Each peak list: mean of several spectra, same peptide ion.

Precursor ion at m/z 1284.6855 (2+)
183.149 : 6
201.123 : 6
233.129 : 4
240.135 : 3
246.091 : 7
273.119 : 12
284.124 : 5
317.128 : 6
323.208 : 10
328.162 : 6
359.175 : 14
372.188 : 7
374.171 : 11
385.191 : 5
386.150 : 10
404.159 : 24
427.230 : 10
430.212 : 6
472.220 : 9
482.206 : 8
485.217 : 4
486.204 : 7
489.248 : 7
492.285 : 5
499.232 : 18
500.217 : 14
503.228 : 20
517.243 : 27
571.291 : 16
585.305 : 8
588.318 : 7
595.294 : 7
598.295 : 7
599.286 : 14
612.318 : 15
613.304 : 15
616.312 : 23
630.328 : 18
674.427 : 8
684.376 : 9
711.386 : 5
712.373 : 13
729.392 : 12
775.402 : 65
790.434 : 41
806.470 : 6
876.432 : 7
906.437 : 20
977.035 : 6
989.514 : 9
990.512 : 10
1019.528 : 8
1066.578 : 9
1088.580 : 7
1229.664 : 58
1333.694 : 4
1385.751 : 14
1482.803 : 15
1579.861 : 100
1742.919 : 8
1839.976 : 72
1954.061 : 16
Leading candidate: VSANMILPYPPGVPLLMPGEMLTK
Match confidence: secure
Molecular formula: C118H194N26O31S3
Annotation:
240.135,b3-H2O+
246.091,int. NM
273.119,int. SAN
284.124,int. PGE
317.128,int. ANM
359.175,int. NMI
372.188,b4+
374.171,int. EML
404.159,int. SANM
430.212,int. ANMI
485.217,b5-H2O+
486.204,b5-NH3+
492.285,y4+
503.228,b5+
588.318,a6+
599.286,b6-NH3+
616.312,b6+
684.376,y13-H2O++
711.386,b7-H2O+
712.373,b7-NH3+
729.392,b7+
775.402,y7+
790.434,y15++
906.437,y8+
977.035,y18++
989.514,b9+
990.512,b9+ isotope
1019.528,y9+
1229.664,y11+
1385.751,y13+
1482.803,y14+
1579.861,y15+
1742.919,y16+
1839.976,y17+

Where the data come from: The sample under study is from Escherichia coli. Frag. method: HCD.